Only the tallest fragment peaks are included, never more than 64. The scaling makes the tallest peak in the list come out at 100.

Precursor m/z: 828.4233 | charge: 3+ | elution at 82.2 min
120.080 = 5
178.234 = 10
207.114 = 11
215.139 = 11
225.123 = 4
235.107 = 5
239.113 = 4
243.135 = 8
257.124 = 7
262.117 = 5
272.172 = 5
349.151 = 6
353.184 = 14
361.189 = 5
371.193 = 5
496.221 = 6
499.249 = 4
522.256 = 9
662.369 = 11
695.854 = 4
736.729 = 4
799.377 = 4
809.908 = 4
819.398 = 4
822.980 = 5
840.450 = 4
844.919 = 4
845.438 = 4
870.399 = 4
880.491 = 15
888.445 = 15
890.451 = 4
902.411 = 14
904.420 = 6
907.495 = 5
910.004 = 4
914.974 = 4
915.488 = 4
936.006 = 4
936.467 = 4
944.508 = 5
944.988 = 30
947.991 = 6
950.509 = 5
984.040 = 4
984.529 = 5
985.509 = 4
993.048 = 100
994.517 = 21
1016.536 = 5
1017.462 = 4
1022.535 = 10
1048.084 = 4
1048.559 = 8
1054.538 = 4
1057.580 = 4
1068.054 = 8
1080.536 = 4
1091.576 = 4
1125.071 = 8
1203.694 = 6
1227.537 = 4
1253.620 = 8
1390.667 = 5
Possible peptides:
- SFNFVLSANLHGGAVVANYPYDK, near certain
Calculated monoisotopic mass: 2482.2281 Da; Precursor error: +8.0 ppm; Bonds covered: 11 of 22; Order not fixed by the main ion series: S1-F2, A8-L10, G12-V16, N18-Y19, P20-K23
Matched peaks:
522.256  y4
799.377  y6
870.399  y7
1253.620  y12
1390.667  y13
695.854  y13++
844.919  y16++
888.445  y17++
944.988  y18++
994.517  y19++
1068.054  y20++
1125.071  y21++
235.107  b2
349.151  b3
496.221  b4
936.467  y18-NH3++
985.509  y19-H2O++
207.114  a2
361.189  int NFV
120.080  Imm-F

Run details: The peptides result from digestion with trypsin. How were the spectra acquired? On Orbitrap Fusion Lumos, using HCD.